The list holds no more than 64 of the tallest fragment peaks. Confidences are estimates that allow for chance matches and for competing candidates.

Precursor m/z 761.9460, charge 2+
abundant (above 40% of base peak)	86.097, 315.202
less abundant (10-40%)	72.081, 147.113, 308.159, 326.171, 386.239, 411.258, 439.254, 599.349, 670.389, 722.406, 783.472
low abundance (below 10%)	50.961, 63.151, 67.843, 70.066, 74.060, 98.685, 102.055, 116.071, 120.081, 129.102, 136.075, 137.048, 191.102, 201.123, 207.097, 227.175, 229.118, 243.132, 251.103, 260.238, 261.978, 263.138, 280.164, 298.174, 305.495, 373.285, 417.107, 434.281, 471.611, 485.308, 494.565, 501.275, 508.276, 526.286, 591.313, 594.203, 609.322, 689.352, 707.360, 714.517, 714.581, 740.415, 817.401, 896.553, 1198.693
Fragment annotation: 74.060 = a1 | 86.097 = imm. L/I | 599.349 = b6 | 670.389 = b7
Putative peptide: TKGALQAHITQAKR
Confidence: 40%
Competing matches: TKGALQAIHTQAKR, 15%
Precursor neutral mass: 1521.877 Da

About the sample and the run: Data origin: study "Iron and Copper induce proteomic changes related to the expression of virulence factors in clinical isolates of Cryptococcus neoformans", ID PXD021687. The origin of the sample is Cryptococcus neoformans VNI. Recorded for this sample: strain: clinical isolate 2807 (VNI); material: cytoplasmic protein extract of yeast cells; medium: minimal medium. Cleavage enzyme: trypsin. Instrument | Q Exactive HF.